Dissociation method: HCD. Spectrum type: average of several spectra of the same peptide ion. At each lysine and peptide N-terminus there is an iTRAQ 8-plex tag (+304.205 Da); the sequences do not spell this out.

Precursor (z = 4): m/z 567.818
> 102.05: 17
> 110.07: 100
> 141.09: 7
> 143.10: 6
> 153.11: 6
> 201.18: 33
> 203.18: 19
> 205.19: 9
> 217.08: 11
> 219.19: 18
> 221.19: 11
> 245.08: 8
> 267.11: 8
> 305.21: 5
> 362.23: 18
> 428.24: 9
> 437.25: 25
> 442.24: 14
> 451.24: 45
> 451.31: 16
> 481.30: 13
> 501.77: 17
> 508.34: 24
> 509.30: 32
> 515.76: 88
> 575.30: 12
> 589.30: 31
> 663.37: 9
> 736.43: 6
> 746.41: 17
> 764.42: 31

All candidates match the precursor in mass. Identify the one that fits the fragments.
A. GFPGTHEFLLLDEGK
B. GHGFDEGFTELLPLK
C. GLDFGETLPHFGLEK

Pick A, GFPGTHEFLLLDEGK.

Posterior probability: 0.99
Peak labels:
m/z 102.05: immonium E
m/z 110.07: immonium H
m/z 217.08: int DE-CO
m/z 245.08: int DE
m/z 267.11: int HE
m/z 305.21: whole tag
m/z 362.23: b(1)+
m/z 442.24: b(6)-H2O++
m/z 451.24: b(6)++
m/z 451.31: y(1)+
m/z 481.30: a(2)+
m/z 508.34: y(2)+
m/z 509.30: b(2)+
m/z 515.76: b(7)++
m/z 589.30: b(8)++
m/z 663.37: b(4)+
m/z 736.43: a(5)+
m/z 746.41: b(5)-H2O+
m/z 764.42: b(5)+